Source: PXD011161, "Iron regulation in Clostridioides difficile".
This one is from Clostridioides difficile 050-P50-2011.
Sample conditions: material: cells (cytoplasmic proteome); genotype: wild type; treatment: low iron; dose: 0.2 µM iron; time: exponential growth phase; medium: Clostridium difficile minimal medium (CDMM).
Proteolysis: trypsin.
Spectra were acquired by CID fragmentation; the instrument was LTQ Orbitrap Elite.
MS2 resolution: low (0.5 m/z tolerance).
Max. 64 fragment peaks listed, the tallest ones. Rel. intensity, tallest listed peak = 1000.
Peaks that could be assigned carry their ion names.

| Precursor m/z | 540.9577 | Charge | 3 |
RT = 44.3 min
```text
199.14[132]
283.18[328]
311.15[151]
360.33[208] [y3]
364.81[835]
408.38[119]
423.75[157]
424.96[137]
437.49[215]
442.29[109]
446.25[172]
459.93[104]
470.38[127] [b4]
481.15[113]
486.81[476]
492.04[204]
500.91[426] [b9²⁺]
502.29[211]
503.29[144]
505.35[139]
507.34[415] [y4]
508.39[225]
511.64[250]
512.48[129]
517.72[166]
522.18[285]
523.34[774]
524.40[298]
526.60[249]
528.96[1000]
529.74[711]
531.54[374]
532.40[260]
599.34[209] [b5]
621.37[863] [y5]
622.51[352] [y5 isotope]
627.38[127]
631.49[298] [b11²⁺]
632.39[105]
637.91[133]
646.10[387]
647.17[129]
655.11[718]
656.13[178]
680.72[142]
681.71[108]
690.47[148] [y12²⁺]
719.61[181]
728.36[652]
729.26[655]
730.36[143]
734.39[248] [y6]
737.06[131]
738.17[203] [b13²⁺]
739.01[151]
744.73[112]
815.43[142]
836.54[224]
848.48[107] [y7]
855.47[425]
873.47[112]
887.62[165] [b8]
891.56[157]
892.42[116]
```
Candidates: {"LKEVESSNLNFVNK": 0.99}
PTMs: none | Chemical formula: C71H117N19O24 | Intensity explained: 22% | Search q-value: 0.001 | Order not shown by the fragments: L1-K2, E3-V4, V12-N13